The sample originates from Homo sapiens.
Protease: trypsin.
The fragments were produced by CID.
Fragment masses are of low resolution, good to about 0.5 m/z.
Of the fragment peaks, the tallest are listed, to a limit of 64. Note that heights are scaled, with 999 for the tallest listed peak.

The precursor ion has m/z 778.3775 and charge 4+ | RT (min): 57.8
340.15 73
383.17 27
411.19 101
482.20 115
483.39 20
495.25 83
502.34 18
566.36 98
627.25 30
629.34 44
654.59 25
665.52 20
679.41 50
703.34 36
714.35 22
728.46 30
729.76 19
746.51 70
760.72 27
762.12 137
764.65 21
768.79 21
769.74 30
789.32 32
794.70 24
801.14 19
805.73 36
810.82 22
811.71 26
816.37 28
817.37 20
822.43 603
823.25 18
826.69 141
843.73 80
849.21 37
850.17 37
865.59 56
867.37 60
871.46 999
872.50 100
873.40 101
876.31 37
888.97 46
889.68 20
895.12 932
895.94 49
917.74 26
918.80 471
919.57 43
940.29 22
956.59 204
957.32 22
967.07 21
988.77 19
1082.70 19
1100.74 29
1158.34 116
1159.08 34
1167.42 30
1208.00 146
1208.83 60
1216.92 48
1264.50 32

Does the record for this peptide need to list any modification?
Yes, this peptide carries oxidation on M25.

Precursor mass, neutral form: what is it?
3109.481 Da. Working: subtract the proton mass 1.00728 from the m/z, then multiply by 4.

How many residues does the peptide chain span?
It contains 28 residues.

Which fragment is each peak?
{"b4-H2O": 411.19, "b5-H2O": 482.20, "b5-H2O M+1": 483.39, "y5": 495.25, "y6": 566.36, "b6-H2O": 629.34, "y7": 679.41, "b7-H2O": 728.46, "b7": 746.51, "y14++": 762.12, "y22+++": 822.43, "y15++": 826.69, "y23+++": 871.46, "y24+++": 895.12, "y25+++": 918.80, "y17++": 940.29, "y26+++": 956.59, "b17++": 967.07, "b20-H2O++": 1158.34, "b21-H2O++ or b21-NH3++": 1208.00, "b21++": 1216.92}

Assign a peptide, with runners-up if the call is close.
EDLAAFVEELDKVESQEREDVLAGM(+15.99)SGK
Posterior probability: 0.99

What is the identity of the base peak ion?
Identity of m/z 871.46: y23+++ - the last 23 residues (FVEELDKVESQEREDVLAGMSGK), charge 3+.

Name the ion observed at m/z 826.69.
m/z 826.69 represents y15++, namely the last 15 residues (ESQEREDVLAGMSGK), charge 2+.